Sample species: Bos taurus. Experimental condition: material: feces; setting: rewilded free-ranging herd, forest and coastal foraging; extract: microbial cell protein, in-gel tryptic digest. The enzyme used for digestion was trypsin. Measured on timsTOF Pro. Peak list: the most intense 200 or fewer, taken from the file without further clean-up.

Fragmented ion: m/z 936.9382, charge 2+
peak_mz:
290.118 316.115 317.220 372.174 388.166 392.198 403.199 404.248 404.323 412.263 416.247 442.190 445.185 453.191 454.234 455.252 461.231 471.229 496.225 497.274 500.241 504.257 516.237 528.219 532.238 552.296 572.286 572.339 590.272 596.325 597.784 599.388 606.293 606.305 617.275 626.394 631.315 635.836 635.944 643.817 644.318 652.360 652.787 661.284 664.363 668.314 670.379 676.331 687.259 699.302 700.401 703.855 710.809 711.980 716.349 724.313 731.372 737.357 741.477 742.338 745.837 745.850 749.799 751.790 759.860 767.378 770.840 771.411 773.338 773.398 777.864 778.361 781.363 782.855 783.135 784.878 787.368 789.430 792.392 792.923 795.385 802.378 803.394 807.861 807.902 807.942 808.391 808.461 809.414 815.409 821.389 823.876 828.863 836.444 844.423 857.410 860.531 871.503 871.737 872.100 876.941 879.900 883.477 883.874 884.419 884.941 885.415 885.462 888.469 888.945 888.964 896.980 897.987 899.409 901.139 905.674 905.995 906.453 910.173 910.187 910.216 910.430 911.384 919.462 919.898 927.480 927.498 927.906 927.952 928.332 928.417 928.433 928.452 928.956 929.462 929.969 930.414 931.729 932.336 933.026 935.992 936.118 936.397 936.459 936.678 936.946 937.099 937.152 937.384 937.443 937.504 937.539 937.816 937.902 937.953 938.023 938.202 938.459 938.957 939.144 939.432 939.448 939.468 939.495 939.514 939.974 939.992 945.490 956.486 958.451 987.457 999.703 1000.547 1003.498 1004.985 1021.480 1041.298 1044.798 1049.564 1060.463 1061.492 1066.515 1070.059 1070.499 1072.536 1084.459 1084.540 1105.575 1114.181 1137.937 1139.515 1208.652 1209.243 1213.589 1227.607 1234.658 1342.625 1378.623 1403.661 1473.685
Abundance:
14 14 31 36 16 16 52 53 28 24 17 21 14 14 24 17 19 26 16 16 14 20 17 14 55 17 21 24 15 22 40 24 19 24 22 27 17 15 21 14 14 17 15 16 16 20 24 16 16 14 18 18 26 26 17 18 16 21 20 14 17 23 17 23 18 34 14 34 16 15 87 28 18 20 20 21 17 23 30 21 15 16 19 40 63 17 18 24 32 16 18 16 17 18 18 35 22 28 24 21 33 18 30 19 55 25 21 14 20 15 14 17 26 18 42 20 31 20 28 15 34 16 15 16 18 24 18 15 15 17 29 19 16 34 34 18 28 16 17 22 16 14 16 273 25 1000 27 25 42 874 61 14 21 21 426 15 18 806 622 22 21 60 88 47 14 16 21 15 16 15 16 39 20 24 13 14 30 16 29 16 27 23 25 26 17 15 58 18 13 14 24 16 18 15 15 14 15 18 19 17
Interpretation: SW[Oxidation]IEEQEM[Oxidation]GSFLSVAK (tentative, 40%); alternatively something else (tentative, 60%)
Measured neutral mass: 1871.862 Da
Peak annotations: {"290.118": "b2+", "317.220": "y3+", "403.199": "b3+", "404.248": "y4+", "532.238": "b4+", "661.284": "b5+", "792.392": "y14++", "808.461": "y8+", "884.419": "y15-H2O++", "927.952": "precursor-H2O++", "928.417": "precursor-NH3++", "936.946": "precursor++", "1066.515": "y10-H2O+", "1084.540": "y10+"}